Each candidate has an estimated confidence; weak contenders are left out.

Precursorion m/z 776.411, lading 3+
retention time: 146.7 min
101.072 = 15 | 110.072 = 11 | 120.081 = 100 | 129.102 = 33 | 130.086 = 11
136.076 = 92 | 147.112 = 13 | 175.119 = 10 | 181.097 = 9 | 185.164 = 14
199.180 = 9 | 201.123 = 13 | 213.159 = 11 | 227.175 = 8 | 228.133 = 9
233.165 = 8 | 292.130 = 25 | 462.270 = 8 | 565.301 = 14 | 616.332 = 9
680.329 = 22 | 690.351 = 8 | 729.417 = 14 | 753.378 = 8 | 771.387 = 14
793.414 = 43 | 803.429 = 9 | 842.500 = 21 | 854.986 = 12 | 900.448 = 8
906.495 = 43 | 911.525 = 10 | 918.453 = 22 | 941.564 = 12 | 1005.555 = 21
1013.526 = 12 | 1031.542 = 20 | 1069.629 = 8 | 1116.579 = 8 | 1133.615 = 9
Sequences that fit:
1. EVKDVAEFLYQVLIDSM(ox)ALK - high, 99%
Modifications: oxidation on M17
Elemental formula: C106H171N23O33S
Theoretical neutral mass: 2326.2130 Da
Bond coverage: 10 of 19
Order not shown by the fragments: E1-E7, S16-L19
Matched peaks:
120.081: Imm-F
136.076: Imm-Y
906.495: y8
793.414: y7
129.102: y1-H2O
292.130: internal-YQ
680.329: y6
918.453: b8
1005.555: y9
842.500: y8-CH4SO
1031.542: b9
101.072: Imm-Q
565.301: y5
771.387: b7
185.164: internal-VL-CO
729.417: y7-CH4SO
147.112: y1
201.123: a2
1013.526: b9-H2O
941.564: y9-CH4SO
130.086: y1-NH3
213.159: internal-VL
199.180: internal-LI-CO
616.332: y6-CH4SO
1133.615: y10
228.133: internal-QV
1116.579: y10-NH3
900.448: b8-H2O
1069.629: y10-CH4SO
753.378: b7-H2O
227.175: internal-LI

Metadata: Sample organism: Mus musculus. Sample details: genotype: wild type; material: bladder; extract: integral membrane fraction (carbonate-extracted); time: adult. Proteins were subjected to digestion with trypsin.